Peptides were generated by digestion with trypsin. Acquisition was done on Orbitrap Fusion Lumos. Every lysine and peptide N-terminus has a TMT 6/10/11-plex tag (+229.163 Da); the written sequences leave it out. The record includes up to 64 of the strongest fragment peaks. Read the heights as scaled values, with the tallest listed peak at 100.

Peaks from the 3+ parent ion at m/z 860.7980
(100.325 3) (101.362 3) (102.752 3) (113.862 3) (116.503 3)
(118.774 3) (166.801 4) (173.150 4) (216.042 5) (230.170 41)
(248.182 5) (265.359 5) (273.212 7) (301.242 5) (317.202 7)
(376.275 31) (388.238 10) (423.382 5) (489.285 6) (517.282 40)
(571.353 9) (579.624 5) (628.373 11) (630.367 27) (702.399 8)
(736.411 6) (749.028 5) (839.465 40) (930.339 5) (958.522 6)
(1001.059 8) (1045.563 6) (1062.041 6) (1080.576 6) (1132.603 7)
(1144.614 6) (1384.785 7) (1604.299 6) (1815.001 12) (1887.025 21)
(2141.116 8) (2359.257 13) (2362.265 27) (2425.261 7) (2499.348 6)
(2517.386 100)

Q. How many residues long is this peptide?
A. The peptide has 17 residues.

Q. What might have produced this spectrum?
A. SAELPGKNESTIEQM(ox)DK
Reliability: near certain, 99%

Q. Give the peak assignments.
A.
intact tag	230.170
b1	317.202
y1	376.275
b2	388.238
a3	489.285
b3	517.282
b7^2	571.353
b8^2	628.373
b4	630.367
y4-CH4SO	702.399
b10^2	736.411
precursor-CH4SO^3	839.465
y16^2	1132.603
b9	1384.785
b13	1815.001
y13-CH4SO	1887.025
b16-CH4SO	2141.116

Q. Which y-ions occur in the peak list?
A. y1 and y16.

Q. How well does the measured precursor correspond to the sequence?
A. The m/z calculates to 860.7980, so the error is 0.0 ppm.

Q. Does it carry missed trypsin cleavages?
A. Missed cleavage count: 1; located after K7.